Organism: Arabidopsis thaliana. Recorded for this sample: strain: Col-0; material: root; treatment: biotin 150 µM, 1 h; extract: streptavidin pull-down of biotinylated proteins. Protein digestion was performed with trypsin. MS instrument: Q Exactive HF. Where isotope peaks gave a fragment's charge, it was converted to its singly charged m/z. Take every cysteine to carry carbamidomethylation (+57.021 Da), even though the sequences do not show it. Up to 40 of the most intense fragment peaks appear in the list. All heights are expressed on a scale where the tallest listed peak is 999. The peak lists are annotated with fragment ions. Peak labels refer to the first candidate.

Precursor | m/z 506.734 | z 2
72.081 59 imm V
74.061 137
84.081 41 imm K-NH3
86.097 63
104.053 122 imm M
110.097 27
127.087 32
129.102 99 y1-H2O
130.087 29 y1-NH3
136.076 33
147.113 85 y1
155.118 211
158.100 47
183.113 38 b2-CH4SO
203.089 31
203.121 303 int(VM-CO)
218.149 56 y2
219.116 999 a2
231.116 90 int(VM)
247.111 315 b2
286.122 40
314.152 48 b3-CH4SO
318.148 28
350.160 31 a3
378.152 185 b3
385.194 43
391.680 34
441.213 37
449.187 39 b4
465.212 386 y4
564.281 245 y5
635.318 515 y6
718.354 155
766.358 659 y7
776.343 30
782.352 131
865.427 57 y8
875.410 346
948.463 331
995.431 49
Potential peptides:
1. M[Oxidation]VMAVSCAK (fair)
2. MVM[Oxidation]AVSCAK (speculative)
Same sequence; the site is what is uncertain.
Neutral mass: 1011.453 Da